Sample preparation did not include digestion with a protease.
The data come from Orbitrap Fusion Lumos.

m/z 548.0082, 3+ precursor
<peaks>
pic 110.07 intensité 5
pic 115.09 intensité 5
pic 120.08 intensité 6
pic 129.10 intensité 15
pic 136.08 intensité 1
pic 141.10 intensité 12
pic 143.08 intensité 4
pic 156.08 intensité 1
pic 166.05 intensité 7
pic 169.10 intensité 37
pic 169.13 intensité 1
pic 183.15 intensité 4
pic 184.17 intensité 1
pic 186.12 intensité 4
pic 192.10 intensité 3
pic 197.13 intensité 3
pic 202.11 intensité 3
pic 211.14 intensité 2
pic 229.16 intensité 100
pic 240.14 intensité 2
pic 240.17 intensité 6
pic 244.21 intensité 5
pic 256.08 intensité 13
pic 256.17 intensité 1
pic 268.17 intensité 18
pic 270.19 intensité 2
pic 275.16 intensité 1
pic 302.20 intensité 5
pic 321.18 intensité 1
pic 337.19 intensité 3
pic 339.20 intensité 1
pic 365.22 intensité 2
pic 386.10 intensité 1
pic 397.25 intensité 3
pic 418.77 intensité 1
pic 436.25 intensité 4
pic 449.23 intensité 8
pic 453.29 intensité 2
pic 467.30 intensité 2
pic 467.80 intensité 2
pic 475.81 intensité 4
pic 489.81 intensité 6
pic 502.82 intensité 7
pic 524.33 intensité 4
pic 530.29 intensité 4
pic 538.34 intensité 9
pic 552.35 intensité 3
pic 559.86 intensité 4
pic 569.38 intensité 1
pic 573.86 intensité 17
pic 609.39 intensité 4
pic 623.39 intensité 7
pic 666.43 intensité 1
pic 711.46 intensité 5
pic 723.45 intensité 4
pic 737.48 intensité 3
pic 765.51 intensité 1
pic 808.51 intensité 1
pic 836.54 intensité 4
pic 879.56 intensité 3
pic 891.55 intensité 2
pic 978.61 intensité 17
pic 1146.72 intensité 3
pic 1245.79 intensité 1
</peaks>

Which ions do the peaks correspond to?
115.09 (a2), 141.10 (int AP-CO), 143.08 (b2), 169.10 (int AP), 169.13 (int VP-CO), 186.12 (int GK), 197.13 (int VP), 211.14 (y2-H2O), 229.16 (y2), 240.14 (int AAP), 256.17 (b3), 268.17 (int PAV), 339.20 (int APAV), 365.22 (int PAVP), 397.25 (y4), 436.25 (int PAVPA), 489.81 (b11²⁺), 524.33 (y17³⁺), 538.34 (b12²⁺), 552.35 (b6-NH3), 569.38 (b6), 573.86 (b13²⁺), 623.39 (b14²⁺), 711.46 (b8), 808.51 (b9), 978.61 (b11), 1146.72 (b13)

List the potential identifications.
AALGKKAAPAVPAVPAPI
Estimated probability: 0.99